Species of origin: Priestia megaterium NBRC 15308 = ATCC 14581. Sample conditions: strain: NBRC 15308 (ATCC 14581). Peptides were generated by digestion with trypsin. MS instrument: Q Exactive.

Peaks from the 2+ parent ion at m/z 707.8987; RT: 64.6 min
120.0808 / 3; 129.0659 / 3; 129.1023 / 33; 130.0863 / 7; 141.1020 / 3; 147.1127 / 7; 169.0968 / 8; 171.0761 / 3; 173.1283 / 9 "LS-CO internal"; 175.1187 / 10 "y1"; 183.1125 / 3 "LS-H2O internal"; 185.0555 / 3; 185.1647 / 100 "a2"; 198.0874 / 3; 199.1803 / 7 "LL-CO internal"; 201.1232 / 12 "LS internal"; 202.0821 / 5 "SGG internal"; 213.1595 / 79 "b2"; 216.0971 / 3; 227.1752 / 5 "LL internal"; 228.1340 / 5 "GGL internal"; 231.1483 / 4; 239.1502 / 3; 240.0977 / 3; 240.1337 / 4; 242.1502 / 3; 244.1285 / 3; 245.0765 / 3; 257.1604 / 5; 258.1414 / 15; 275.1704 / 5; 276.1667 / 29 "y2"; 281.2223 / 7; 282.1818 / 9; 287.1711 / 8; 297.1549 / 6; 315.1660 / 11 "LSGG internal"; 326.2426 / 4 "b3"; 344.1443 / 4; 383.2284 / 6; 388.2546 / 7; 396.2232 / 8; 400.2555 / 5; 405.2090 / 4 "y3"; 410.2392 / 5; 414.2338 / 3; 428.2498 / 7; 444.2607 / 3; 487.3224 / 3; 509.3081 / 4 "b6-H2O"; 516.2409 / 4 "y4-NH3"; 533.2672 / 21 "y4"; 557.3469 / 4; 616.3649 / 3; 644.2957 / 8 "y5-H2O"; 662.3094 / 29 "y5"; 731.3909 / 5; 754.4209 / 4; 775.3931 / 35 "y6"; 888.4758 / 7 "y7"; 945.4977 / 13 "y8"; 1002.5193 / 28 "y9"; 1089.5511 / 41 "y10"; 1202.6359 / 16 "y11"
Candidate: VLLSGGLIEQETR
Confidence: 99%
Elemental formula: C61H107N17O21
Explained intensity: 69%
Protein match: Aspartyl/glutamyl-tRNA(Asn/Gln) amidotransferase subunit B (gatB, A0A0B6AYD2)
Protein's organism: Priestia megaterium
Neutral mass: 1413.783 Da
Order not shown by the fragments: V1-L2
Further peaks fit a co-eluting peptide: KFPALNTSIDDSTDEVIQK (3+), giving y1 147.1127, y2 275.1704, y3 388.2546, b4 444.2607, y4 487.3224, b5 557.3469, y5 616.3649, y6 731.3909